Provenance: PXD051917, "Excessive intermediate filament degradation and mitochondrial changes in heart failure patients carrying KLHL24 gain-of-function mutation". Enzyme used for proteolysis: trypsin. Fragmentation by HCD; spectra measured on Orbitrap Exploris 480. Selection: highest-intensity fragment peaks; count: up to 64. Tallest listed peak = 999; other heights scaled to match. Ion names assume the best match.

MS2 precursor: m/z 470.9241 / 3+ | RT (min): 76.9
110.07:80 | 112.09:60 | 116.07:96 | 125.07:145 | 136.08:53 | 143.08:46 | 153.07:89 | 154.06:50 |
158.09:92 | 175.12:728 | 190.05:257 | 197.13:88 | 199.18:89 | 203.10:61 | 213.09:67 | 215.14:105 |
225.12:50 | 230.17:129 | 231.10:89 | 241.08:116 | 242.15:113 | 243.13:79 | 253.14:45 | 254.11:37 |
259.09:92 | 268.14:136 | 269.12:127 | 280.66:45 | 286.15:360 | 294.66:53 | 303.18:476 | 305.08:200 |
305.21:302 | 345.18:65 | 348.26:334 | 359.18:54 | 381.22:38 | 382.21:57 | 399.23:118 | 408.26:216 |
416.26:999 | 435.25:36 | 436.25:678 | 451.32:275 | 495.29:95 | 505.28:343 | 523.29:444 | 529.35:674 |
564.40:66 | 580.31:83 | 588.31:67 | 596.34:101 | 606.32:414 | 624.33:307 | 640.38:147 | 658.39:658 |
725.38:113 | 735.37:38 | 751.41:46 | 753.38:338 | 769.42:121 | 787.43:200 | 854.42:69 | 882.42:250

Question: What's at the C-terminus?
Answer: Arginine, written R.

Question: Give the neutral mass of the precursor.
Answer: 1409.750 Da, obtained as 3 × (m/z − 1.00728).

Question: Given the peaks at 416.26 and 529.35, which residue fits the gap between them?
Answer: The gap is 113.09, which matches leucine or isoleucine (L/I), residue mass 113.08.

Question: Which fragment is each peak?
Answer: 175.12 -> y1 | 303.18 -> y2 | 416.26 -> y3 | 529.35 -> y4 | 658.39 -> y5 | 787.43 -> y6 | 436.25 -> b1 | 523.29 -> b2 | 624.33 -> b3 | 753.38 -> b4 | 882.42 -> b5 | 158.09 -> y1-17 | 286.15 -> y2-17 | 399.23 -> y3-17 | 640.38 -> y5-18 | 769.42 -> y6-18 | 505.28 -> b2-18 | 606.32 -> b3-18 | 735.37 -> b4-18 | 408.26 -> a1 | 495.29 -> a2 | 596.34 -> a3 | 725.38 -> a4 | 854.42 -> a5 | 203.10 -> TE-28 internal | 213.09 -> TE-18 internal | 215.14 -> EI-28 internal | 225.12 -> EI-18 internal | 231.10 -> TE internal | 241.08 -> EE-18 internal | 242.15 -> IQ internal | 243.13 -> EI internal | 259.09 -> EE internal | 112.09 -> immonium R-17 | 305.21 -> tag ion

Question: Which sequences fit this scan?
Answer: (tmtpro)-MSTEEIIQR
Match confidence: 0.99
Next best: none in contention